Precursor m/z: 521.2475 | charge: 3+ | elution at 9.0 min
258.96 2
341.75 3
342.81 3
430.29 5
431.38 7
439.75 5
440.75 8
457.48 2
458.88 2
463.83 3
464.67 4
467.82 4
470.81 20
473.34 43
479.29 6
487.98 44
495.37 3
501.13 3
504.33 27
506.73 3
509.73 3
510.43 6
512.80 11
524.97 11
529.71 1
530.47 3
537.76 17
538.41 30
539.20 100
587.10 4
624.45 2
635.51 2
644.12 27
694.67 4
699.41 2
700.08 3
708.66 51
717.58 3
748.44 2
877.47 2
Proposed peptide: (+229.16)-HGDNREHPNEQ
Assignment confidence: very likely, 90%
PTMs: a TMT 6/10/11-plex tag on the N-terminus
Backbone bonds with an ion: 4 of 10
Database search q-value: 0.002
Organism: Homo sapiens
Order not fixed by the main ion series: H1-D3, N4-H7, P8-N9
Ions assigned:
- b7²⁺, 538.41
- b3, 539.20
- b9²⁺, 644.12
- b10²⁺, 708.66

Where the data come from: Origin (species): Homo sapiens. The peptides come from proteins digested with trypsin. Spectra from Orbitrap Fusion Lumos, fragmentation method CID. Expect fragment mass errors of up to 0.5 m/z.